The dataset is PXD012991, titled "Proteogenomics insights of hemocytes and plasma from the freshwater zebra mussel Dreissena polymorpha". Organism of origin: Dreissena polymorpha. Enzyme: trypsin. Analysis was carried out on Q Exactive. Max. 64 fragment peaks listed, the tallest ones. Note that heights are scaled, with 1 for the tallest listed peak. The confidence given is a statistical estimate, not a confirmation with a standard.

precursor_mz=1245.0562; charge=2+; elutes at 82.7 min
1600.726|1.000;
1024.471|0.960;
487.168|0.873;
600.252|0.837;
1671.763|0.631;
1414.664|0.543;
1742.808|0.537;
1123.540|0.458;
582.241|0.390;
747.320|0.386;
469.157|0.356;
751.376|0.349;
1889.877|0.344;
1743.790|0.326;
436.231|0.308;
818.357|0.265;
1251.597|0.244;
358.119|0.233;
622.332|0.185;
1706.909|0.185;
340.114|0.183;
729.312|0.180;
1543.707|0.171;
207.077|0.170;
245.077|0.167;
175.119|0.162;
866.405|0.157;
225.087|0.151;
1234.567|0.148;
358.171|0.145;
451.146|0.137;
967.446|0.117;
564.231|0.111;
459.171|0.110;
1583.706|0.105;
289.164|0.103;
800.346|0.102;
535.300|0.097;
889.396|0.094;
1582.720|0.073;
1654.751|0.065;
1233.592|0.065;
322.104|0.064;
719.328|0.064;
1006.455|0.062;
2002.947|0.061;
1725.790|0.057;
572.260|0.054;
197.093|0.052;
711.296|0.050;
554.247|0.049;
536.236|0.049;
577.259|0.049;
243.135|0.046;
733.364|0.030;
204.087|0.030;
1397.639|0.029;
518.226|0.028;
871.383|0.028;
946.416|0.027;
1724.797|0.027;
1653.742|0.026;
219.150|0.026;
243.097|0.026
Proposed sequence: [Acetyl]-EADELFAAGEYQVGTDESVFNR
Conf.: moderate, 80%
Observed mass: 2488.098 Da
Annotated peaks:
  175.119 y1
  225.087 b2-H2O
  243.097 b2
  243.135 int. EL
  245.077 int. DE
  289.164 y2
  340.114 b3-H2O
  436.231 y3
  459.171 a4
  469.157 b4-H2O
  487.168 b4
  535.300 y4
  572.260 a5
  582.241 b5-H2O
  600.252 b5
  622.332 y5
  719.328 a6
  729.312 b6-H2O
  733.364 y6-H2O
  747.320 b6
  751.376 y6
  800.346 b7-H2O
  818.357 b7
  866.405 y7
  871.383 b8-H2O
  889.396 b8
  946.416 b9
  967.446 y8
  1006.455 y9-H2O
  1024.471 y9
  1123.540 y10
  1233.592 y11-H2O
  1234.567 y11-NH3
  1251.597 y11
  1397.639 y12-NH3
  1414.664 y12
  1543.707 y13
  1582.720 y14-H2O
  1583.706 y14-NH3
  1600.726 y14
  1653.742 y15-H2O
  1654.751 y15-NH3
  1671.763 y15
  1724.797 y16-H2O
  1742.808 y16
  1889.877 y17
  2002.947 y18